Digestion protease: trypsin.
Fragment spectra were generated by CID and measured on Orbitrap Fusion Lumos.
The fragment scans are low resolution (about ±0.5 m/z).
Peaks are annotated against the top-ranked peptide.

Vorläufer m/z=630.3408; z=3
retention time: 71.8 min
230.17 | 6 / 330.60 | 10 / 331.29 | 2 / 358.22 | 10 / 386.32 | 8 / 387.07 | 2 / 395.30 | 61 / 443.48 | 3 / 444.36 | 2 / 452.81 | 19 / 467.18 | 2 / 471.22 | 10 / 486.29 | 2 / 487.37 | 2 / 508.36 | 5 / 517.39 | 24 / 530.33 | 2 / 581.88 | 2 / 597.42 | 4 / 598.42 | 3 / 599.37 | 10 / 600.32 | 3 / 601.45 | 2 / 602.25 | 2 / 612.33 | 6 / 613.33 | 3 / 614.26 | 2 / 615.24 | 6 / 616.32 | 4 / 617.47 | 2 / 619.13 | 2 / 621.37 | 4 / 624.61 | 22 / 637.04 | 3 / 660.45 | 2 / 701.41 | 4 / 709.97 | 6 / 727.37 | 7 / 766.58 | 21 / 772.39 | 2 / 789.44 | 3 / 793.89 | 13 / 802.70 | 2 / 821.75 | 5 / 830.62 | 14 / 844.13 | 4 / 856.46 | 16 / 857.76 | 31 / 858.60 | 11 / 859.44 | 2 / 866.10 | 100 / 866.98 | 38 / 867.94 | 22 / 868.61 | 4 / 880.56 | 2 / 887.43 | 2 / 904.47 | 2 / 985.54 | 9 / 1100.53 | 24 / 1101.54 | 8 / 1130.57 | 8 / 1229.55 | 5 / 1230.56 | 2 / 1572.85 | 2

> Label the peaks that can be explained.
y3 (660.45) | y3++ (330.60) | y4 (789.44) | y4++ (395.30) | y5 (904.47) | y5++ (452.81) | y6++ (517.39) | y7++ (581.88) | y9++ (709.97) | y10++ (766.58) | b1 (358.22) | b2 (471.22) | b3 (599.37) | b4 (727.37) | b5 (856.46) | b6 (985.54) | b7 (1100.53) | b8 (1229.55) | b8++ (615.24) | b9++ (793.89) | b10++ (857.76) | y4-NH3 (772.39) | y5-NH3 (887.43) | y6-H2O++ (508.36) | p-H2O+++ (624.61) | b3 isotope (600.32) | b7 isotope (1101.54) | b8 isotope (1230.56)

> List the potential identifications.
1. (tmt)-QIQQEEDEK(tmt)QR | 99%